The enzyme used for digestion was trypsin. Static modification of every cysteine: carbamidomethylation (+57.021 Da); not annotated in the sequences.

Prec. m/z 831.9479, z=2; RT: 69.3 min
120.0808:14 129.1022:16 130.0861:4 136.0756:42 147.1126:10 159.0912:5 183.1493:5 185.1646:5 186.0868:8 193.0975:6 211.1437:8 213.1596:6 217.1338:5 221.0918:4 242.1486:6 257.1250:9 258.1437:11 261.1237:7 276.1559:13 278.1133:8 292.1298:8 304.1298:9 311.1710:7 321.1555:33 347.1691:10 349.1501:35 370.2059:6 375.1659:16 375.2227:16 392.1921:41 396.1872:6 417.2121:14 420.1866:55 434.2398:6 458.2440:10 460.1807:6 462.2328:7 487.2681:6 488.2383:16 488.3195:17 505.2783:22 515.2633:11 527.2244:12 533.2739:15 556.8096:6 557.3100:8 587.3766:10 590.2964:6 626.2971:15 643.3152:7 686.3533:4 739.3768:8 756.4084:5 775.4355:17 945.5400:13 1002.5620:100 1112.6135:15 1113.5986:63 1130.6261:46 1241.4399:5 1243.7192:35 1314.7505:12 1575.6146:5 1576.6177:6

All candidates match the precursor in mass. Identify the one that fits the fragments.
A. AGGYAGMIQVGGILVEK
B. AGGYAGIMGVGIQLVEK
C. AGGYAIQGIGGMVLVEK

The answer is C.

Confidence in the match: very high, 99%
Peak labels:
129.1022  y1-H2O
130.0861  y1-NH3
136.0756  Y immonium
147.1126  y1
185.1646  internal VL-CO
186.0868  b3
193.0975  internal GY-CO
213.1596  internal VL
221.0918  internal GY
242.1486  internal IQ
258.1437  y2-H2O
276.1559  y2
278.1133  internal GGY
292.1298  internal GYA
321.1555  a4
349.1501  b4
370.2059  internal AIQG
375.2227  y3
392.1921  a5
420.1866  b5
505.2783  a6
515.2633  b6-H2O
533.2739  b6
556.8096  y11-H2O^2
587.3766  y5
643.3152  b7-H2O
775.4355  y7
945.5400  y9
1002.5620  y10
1112.6135  y11-H2O
1113.5986  y11-NH3
1130.6261  y11
1243.7192  y12
1314.7505  y13